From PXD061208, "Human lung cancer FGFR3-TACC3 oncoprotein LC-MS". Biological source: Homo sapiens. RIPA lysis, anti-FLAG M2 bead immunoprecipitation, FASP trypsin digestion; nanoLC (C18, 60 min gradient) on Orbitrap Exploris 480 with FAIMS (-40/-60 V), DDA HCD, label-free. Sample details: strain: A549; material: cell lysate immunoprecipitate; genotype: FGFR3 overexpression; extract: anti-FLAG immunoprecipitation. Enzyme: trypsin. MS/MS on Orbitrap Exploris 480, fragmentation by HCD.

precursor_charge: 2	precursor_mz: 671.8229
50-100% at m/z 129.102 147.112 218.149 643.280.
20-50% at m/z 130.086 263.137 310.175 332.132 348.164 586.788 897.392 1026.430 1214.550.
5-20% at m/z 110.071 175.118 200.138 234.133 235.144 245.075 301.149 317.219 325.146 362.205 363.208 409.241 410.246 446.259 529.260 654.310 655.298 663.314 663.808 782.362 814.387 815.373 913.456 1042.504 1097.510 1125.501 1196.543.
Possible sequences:
#1 KGDEVD[Dehydrated]GVDEVAK (likely)
#2 KGDEVDGVD[Dehydrated]EVAK (unlikely)
The fragments leave the site open.
Observed mass: 1341.631 Da
Peak identities, assuming the first: 147.11 = y1, 218.15 = y2, 317.22 = y3, 446.26 = y4, 814.39 = y8, 913.46 = y9, 1042.50 = y10, 1214.55 = y12, 301.15 = b3, 529.26 = b5, 782.36 = b8, 897.39 = b9, 1026.43 = b10, 1125.50 = b11, 1196.54 = b12, 129.10 = y1-H2O, 130.09 = y1-NH3, 200.14 = y2-H2O, 1097.51 = a11, 663.31 = precursor-NH3(2+), 245.08 = int. DE